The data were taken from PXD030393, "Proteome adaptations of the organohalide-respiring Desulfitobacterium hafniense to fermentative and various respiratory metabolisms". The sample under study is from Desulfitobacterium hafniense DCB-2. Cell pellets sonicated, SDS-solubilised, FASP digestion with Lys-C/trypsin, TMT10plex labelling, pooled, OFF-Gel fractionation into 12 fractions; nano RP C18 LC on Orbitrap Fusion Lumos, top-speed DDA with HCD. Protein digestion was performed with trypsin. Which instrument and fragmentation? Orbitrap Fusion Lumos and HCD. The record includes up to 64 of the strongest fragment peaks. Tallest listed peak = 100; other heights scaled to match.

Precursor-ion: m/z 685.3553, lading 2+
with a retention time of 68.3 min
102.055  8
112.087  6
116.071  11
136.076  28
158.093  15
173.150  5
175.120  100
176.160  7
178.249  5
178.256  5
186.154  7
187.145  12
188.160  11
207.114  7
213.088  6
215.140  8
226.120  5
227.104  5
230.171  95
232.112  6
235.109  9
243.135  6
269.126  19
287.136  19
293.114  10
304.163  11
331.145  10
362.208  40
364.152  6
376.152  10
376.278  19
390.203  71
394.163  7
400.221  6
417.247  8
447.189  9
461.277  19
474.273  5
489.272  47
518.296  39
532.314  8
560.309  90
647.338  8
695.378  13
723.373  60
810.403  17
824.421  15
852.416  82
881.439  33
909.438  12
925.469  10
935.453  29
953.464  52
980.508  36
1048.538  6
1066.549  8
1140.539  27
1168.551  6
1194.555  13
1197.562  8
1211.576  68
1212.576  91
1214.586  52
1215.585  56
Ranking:
#1 [+229.1629]-C[+57.0215]VAYETIER: 0.99
Theoretical neutral mass: 1368.6910 Da | Precursor mass error: +3.7 ppm | Protein: Aminotransferase (Dhaf_2311, B8FTA8) | Organism: Desulfitobacterium hafniense | Precursor neutral mass: 1368.696 Da | Residues the ladder does not order: none
Interpreted peaks: 102.055 = imm E, 112.087 = imm R-17, 136.076 = imm Y, 158.093 = y1-17, 175.120 = y1, 187.145 = internal TI-28, 207.114 = internal AY-28, 215.140 = internal TI, 230.171 = whole tag, 235.109 = internal AY, 243.135 = internal IE, 287.136 = y2-17, 293.114 = internal YE, 304.163 = y2, 362.208 = a1, 364.152 = internal AYE, 376.152 = internal YET-18, 390.203 = b1, 394.163 = internal YET, 400.221 = y3-17, 417.247 = y3, 461.277 = a2, 489.272 = b2, 518.296 = y4, 532.314 = a3, 560.309 = b3, 647.338 = y5, 695.378 = a4, 723.373 = b4, 810.403 = y6, 824.421 = a5, 852.416 = b5, 881.439 = y7, 925.469 = a6, 935.453 = b6-18, 953.464 = b6, 980.508 = y8, 1048.538 = b7-18, 1066.549 = b7